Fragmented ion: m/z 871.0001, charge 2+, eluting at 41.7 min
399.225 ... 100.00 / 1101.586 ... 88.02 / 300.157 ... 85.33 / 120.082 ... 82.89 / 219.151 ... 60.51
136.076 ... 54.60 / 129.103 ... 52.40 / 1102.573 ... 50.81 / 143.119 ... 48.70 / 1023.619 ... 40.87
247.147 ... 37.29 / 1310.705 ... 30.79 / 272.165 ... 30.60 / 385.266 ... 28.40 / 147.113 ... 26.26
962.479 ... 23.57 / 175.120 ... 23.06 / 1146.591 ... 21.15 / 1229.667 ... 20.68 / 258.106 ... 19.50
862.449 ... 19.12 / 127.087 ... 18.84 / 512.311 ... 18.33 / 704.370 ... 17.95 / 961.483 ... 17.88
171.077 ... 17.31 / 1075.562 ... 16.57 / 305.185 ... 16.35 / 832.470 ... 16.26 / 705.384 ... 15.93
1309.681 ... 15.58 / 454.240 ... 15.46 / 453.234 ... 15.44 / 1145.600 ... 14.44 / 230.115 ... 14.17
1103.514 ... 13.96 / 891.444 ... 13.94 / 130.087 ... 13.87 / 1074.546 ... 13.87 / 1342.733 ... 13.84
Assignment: (+57.02)-IEVIKPGDLGVDLTSK
P(correct): 0.40
Annotation:
- y1, 147.113
- y8, 832.470
- y11, 1101.586
- y12, 1229.667
- y13, 1342.733
- b2, 300.157
- b3, 399.225
- b4, 512.311
- y1-H2O, 129.103
- y1-NH3, 130.087
- a1, 143.119
- a2, 272.165

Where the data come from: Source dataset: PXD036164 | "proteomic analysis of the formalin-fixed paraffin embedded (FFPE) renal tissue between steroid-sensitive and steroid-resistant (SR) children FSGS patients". The sample was taken from Homo sapiens. Sample conditions: material: kidney biopsy, formalin-fixed paraffin-embedded; clinical group: focal segmental glomerulosclerosis (children). Protease: trypsin. Fragmentation by HCD; spectra measured on Q Exactive HF.